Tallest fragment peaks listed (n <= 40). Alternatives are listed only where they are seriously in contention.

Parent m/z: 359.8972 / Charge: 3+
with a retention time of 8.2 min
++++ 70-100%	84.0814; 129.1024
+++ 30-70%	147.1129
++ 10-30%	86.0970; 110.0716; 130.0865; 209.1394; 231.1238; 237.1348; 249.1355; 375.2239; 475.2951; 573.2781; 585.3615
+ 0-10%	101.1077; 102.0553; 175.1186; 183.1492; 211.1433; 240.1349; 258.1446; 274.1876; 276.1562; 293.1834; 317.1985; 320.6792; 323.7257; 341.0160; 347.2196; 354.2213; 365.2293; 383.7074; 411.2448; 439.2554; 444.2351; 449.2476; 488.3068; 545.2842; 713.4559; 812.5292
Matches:
- KHVKPLVEK: 99%
Mods: none; Chemical formula: C50H88N14O12; Calculated monoisotopic mass: 1076.6706 Da; Matched intensity: 86%; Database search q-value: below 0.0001; Protein's organism: Nasonia vitripennis; Observed mass: 1076.670 Da; Residues whose order the peaks leave open: none
What each peak is: y1-H2O = 129.1024, imm(K-NH3) = 84.0814, y1 = 147.1129, y8^2 = 475.2951, y5 = 585.3615, imm(H) = 110.0716, imm(L/I) = 86.0970, y1-NH3 = 130.0865, internal HV = 237.1348, b2-NH3 = 249.1355, internal HV-CO = 209.1394, y3 = 375.2239, y2-H2O = 258.1446, y5^2 = 293.1834, internal PL = 211.1433, y2 = 276.1562, imm(E) = 102.0553, b3 = 365.2293, internal PL-CO = 183.1492, precursor-NH3^3 = 354.2213, y6 = 713.4559, y8^3 = 317.1985, y7 = 812.5292, internal PLVE = 439.2554, y4 = 488.3068, b3-H2O = 347.2196, a1 = 101.1077

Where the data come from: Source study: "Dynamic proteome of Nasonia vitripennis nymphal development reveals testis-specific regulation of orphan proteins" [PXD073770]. Organism of origin: Nasonia vitripennis. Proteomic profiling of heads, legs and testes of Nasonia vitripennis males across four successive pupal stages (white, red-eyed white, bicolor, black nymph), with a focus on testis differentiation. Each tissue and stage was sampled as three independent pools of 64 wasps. Proteins were cut into peptides with trypsin. Instrument: Q Exactive HF.